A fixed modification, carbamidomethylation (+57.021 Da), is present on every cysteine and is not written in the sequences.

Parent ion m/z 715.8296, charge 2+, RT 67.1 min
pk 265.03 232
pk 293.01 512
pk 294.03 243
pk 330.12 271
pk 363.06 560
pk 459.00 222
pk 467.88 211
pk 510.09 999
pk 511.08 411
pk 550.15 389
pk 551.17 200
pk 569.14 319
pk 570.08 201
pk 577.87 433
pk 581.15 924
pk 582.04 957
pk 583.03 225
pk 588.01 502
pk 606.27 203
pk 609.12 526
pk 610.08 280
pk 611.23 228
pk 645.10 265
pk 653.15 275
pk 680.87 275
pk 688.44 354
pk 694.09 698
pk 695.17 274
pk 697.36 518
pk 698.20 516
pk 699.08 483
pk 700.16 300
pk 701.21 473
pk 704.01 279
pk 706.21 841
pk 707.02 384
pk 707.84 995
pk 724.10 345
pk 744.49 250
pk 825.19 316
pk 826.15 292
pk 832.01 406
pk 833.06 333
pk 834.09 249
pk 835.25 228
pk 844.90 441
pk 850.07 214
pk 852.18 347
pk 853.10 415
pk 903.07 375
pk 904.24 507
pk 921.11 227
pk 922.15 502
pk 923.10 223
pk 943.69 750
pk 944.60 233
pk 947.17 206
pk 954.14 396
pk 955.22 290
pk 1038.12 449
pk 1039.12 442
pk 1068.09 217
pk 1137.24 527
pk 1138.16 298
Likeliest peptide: EFAEEMLAFTDK
How sure: confident, 99%
Modifications: none
Elemental formula: C64H95N13O22S
Theoretical neutral mass: 1429.6435 Da
Precursor error: +0.8 ppm
Explained intensity: 25%
Bond coverage: 7 of 11
Measured neutral mass: 1429.645 Da
Peak identities:
pk 265.03 232 = ?
pk 293.01 512 = ?
pk 294.03 243 = ?
pk 330.12 271 = b3-H2O
pk 363.06 560 = y3
pk 459.00 222 = b4-H2O
pk 467.88 211 = ?
pk 510.09 999 = y4
pk 511.08 411 = y4 M+1
pk 550.15 389 = ?
pk 551.17 200 = ?
pk 569.14 319 = ?
pk 570.08 201 = ?
pk 577.87 433 = y10++
pk 581.15 924 = y5
pk 582.04 957 = ?
pk 583.03 225 = ?
pk 588.01 502 = ?
pk 606.27 203 = b5
pk 609.12 526 = ?
pk 610.08 280 = ?
pk 611.23 228 = ?
pk 645.10 265 = ?
pk 653.15 275 = ?
pk 680.87 275 = ?
pk 688.44 354 = ?
pk 694.09 698 = y6
pk 695.17 274 = y6 M+1
pk 697.36 518 = ?
pk 698.20 516 = ?
pk 699.08 483 = ?
pk 700.16 300 = ?
pk 701.21 473 = ?
pk 704.01 279 = ?
pk 706.21 841 = ?
pk 707.02 384 = ?
pk 707.84 995 = ?
pk 724.10 345 = ?
pk 744.49 250 = ?
pk 825.19 316 = y7
pk 826.15 292 = ?
pk 832.01 406 = ?
pk 833.06 333 = ?
pk 834.09 249 = ?
pk 835.25 228 = ?
pk 844.90 441 = ?
pk 850.07 214 = b7
pk 852.18 347 = ?
pk 853.10 415 = ?
pk 903.07 375 = ?
pk 904.24 507 = ?
pk 921.11 227 = b8
pk 922.15 502 = ?
pk 923.10 223 = ?
pk 943.69 750 = ?
pk 944.60 233 = ?
pk 947.17 206 = ?
pk 954.14 396 = y8
pk 955.22 290 = y8 M+1
pk 1038.12 449 = ?
pk 1039.12 442 = ?
pk 1068.09 217 = ?
pk 1137.24 527 = ?
pk 1138.16 298 = ?

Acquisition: The digestion used trypsin. Fragment ions were generated by CID. Fragment masses are of low resolution, good to about 0.5 m/z.